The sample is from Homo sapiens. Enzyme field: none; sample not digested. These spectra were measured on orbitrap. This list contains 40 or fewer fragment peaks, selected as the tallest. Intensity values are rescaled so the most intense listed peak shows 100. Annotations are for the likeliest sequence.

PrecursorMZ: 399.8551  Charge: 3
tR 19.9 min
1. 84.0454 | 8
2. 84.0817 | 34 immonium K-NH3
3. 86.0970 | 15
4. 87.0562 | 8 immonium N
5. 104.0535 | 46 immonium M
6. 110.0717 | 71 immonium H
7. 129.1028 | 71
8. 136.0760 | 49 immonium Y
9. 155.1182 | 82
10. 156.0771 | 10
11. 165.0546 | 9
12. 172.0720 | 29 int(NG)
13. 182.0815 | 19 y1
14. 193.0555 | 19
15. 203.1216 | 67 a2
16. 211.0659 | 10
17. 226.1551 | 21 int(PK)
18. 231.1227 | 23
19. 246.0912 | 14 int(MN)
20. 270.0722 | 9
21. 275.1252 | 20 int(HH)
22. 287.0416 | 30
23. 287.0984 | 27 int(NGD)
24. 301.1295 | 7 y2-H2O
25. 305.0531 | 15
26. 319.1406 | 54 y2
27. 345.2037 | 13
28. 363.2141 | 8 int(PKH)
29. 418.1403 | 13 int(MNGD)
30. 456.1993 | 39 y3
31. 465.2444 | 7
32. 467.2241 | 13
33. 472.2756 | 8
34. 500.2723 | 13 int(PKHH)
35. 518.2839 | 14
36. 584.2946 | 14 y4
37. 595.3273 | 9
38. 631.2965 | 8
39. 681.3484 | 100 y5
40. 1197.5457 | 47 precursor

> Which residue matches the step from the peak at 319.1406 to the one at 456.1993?
Taking the difference yields 137.0587, in agreement with histidine (H), residue mass 137.0589.

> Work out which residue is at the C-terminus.
Y, tyrosine.

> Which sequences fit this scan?
VMNGDPKHHY
Reliability: very high